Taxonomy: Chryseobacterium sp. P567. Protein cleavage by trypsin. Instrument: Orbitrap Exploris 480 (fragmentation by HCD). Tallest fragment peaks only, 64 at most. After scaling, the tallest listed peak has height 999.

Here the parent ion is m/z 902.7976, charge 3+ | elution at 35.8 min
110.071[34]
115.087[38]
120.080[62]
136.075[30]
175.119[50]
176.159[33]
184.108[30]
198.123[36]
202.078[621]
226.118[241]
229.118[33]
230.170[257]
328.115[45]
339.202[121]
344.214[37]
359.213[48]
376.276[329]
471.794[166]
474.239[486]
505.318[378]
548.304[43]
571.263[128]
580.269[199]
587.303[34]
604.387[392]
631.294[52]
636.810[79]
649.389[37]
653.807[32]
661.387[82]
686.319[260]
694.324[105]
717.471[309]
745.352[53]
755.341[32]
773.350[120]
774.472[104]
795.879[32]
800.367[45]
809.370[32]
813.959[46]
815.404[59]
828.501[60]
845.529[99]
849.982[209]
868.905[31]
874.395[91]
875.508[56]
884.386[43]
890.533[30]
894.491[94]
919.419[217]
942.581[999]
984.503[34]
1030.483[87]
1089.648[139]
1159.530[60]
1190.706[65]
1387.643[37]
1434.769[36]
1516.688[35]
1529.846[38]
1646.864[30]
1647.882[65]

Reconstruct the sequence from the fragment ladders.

Precursor m/z 902.7976, charge 3+, neutral mass 2705.371 Da.

y series, read from the C-terminus, beginning at water plus a proton (19.018):
y1 376.276: +357.258 = K(+229.16)
y2 505.318: +129.042 = E
y3 604.387: +99.069 = V
y4 717.471: +113.084 = L/I
y5 845.529: +128.058 = Q
y6 942.581: +97.052 = P
y7 1089.648: +147.067 = F
y8 1190.706: +101.058 = T
y10 1434.769: +244.063 = possibly D + E (order not shown)
Going from the last y ion to the whole peptide (MH+): 1271.61 = an unresolved gap

b ladder from the N-terminus, baseline proton = 1.007:
b ion 1030.483: +1029.476 = an unresolved gap
b ion 1159.530: +129.047 = E
b ion 1387.643: +228.113 = possibly D + L/I, or E + V, or M + P (order not shown)
b ion 1516.688: +129.045 = E

Joining the ladders at b 1159.530 and y 1434.769: 113.09 = L/I
Joining the ladders at b 1387.643 and y 1434.769: 115.03 = D

That gives [gap 1029.476]ELDETFPQLVEK[TMT6plex]; these steps do not settle the rest. Leu and Ile weigh the same, so both are written L.

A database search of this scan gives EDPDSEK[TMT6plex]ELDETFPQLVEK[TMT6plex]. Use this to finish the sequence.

EDPDSEK[TMT6plex] accounts for the 1029.476 gap (calc. 1029.482).
Calculated mass 2705.369 Da; observed 2705.371 Da.

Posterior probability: 99%
Fragment matches: 120.08 F immonium, 198.12 int. PQ-CO, 226.12 int. PQ, 229.12 int. LD, 230.17 tag ion, 328.12 int. DPD, 339.20 int. PQL, 376.28 y1, 471.79 y6^2+, 505.32 y2, 571.26 b8-H2O^2+, 580.27 b8^2+, 604.39 y3, 636.81 b9^2+, 694.32 b10^2+, 717.47 y4, 800.37 b12-H2O^2+, 809.37 b12^2+, 828.50 y5-NH3, 845.53 y5, 874.40 b13-NH3^2+, 942.58 y6, 1030.48 b7, 1089.65 y7, 1159.53 b8, 1190.71 y8, 1387.64 b10, 1434.77 y10, 1516.69 b11, 1529.85 y11-H2O